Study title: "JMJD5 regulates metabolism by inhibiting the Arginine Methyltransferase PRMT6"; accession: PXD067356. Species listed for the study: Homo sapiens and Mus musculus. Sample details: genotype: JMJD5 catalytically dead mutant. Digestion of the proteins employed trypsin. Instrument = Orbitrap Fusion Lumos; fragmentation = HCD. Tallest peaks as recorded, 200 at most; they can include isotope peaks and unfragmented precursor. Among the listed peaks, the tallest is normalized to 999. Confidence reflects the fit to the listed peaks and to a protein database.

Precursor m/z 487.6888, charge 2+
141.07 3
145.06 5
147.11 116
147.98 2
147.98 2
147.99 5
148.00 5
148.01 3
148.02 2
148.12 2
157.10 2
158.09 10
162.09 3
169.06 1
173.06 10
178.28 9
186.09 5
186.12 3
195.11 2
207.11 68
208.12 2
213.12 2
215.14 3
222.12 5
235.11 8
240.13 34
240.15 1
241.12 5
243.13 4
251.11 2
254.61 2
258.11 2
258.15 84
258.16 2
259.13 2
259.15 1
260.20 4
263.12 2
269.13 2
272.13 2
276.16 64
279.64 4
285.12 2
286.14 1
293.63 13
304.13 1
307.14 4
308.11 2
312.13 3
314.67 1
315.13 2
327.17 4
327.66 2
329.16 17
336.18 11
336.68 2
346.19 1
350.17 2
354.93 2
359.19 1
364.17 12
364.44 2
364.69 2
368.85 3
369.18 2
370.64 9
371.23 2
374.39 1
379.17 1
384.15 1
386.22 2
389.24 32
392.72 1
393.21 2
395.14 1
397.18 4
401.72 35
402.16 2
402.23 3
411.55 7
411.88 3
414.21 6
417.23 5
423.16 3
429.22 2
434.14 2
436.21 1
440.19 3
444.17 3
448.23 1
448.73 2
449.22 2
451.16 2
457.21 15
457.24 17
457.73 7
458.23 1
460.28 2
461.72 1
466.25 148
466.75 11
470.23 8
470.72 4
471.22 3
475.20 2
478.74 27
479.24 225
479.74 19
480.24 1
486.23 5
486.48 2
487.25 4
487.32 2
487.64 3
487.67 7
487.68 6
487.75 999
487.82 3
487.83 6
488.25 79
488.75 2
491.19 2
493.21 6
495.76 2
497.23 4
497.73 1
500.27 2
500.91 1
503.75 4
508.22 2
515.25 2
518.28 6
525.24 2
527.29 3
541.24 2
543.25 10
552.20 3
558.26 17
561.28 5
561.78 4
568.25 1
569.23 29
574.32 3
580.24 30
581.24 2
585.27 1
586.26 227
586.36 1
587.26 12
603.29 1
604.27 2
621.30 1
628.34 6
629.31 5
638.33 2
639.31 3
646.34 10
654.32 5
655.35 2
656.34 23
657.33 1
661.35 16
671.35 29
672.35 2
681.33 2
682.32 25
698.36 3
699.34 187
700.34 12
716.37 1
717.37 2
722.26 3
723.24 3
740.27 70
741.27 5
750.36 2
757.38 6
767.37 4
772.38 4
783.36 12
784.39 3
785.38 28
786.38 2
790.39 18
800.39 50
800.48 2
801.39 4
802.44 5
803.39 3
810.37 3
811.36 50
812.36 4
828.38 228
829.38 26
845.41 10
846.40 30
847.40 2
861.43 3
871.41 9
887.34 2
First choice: SFC[+57.0215]SEGC[+57.0215]K, 0.90
Elemental formula: C38H59N11O15S2
Mass error: -0.3 ppm
Matched intensity: 9%
Neutral mass: 973.363 Da
Marked peaks: 147.11 y1 | 307.14 y2 | 364.17 y3 | 493.21 y4 | 580.24 y5 | 740.27 y6 | 370.64 y6++ | 887.34 y7 | 444.17 y7++ | 235.11 b2 | 395.14 b3 | 475.20 y4-H2O | 722.26 y6-H2O | 723.24 y6-NH3 | 207.11 a2 | 208.12 a2 iso1 | 581.24 y5 iso1 | 741.27 y6 iso1